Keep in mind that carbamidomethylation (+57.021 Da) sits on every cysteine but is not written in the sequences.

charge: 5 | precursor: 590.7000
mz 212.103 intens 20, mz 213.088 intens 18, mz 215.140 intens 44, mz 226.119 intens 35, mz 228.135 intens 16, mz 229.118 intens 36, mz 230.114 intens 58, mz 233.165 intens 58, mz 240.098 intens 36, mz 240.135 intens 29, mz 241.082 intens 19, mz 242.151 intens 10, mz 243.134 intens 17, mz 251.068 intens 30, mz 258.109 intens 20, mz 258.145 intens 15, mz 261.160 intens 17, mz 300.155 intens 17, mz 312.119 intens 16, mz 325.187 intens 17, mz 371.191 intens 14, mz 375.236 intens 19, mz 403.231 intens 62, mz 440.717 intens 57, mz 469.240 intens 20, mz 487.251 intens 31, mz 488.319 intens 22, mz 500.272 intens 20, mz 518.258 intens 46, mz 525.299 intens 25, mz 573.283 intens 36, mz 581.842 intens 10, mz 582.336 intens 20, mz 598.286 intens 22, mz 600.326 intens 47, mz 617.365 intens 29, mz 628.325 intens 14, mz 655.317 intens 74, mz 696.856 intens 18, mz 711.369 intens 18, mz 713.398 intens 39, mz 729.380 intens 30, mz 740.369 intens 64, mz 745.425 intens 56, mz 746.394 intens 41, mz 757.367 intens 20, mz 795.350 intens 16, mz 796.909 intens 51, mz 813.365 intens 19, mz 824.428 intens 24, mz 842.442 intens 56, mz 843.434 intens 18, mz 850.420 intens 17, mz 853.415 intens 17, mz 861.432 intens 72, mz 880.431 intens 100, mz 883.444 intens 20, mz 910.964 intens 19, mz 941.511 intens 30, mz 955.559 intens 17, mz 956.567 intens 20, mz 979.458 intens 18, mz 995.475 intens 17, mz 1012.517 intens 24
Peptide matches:
- TQKEIEQEAAVELSQLRDPQHDLDR selected as M+1 - highly likely
Molecular formula: C123H202N38O46
Calculated mass: 2947.4635 Da
Explained intensity: 54%
Neutral mass: 2948.464 Da (M+1 peak)
Annotation:
mz 212.103 intens 20 [b2-H2O], mz 213.088 intens 18 [b2-NH3], mz 215.140 intens 44 [int EI-CO], mz 226.119 intens 35 [int PQ], mz 228.135 intens 16 [unassigned], mz 229.118 intens 36 [int VE], mz 230.114 intens 58 [b2], mz 233.165 intens 58 [unassigned], mz 240.098 intens 36 [int EQ-H2O], mz 240.135 intens 29 [int KE-H2O], mz 241.082 intens 19 [unassigned], mz 242.151 intens 10 [int QL], mz 243.134 intens 17 [int EI], mz 251.068 intens 30 [unassigned], mz 258.109 intens 20 [int EQ], mz 258.145 intens 15 [int KE], mz 261.160 intens 17 [unassigned], mz 300.155 intens 17 [int AVE], mz 312.119 intens 16 [unassigned], mz 325.187 intens 17 [unassigned], mz 371.191 intens 14 [int IEQ], mz 375.236 intens 19 [unassigned], mz 403.231 intens 62 [y3], mz 440.717 intens 57 [y7 2+], mz 469.240 intens 20 [b4-H2O], mz 487.251 intens 31 [b4], mz 488.319 intens 22 [unassigned], mz 500.272 intens 20 [int KEIE], mz 518.258 intens 46 [y4], mz 525.299 intens 25 [unassigned], mz 573.283 intens 36 [unassigned], mz 581.842 intens 10 [unassigned], mz 582.336 intens 20 [unassigned], mz 598.286 intens 22 [unassigned], mz 600.326 intens 47 [unassigned], mz 617.365 intens 29 [unassigned], mz 628.325 intens 14 [unassigned], mz 655.317 intens 74 [y5], mz 696.856 intens 18 [y11 2+], mz 711.369 intens 18 [b6-H2O], mz 713.398 intens 39 [unassigned], mz 729.380 intens 30 [b6], mz 740.369 intens 64 [y12 2+], mz 745.425 intens 56 [unassigned], mz 746.394 intens 41 [unassigned], mz 757.367 intens 20 [unassigned], mz 795.350 intens 16 [unassigned], mz 796.909 intens 51 [y13 2+], mz 813.365 intens 19 [unassigned], mz 824.428 intens 24 [unassigned], mz 842.442 intens 56 [unassigned], mz 843.434 intens 18 [unassigned], mz 850.420 intens 17 [unassigned], mz 853.415 intens 17 [unassigned], mz 861.432 intens 72 [y14 2+], mz 880.431 intens 100 [y7], mz 883.444 intens 20 [unassigned], mz 910.964 intens 19 [y15 2+], mz 941.511 intens 30 [unassigned], mz 955.559 intens 17 [unassigned], mz 956.567 intens 20 [unassigned], mz 979.458 intens 18 [unassigned], mz 995.475 intens 17 [unassigned], mz 1012.517 intens 24 [unassigned]

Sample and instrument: The sample analysed here came from Homo sapiens. The digesting enzyme was trypsin. Fragmented using HCD.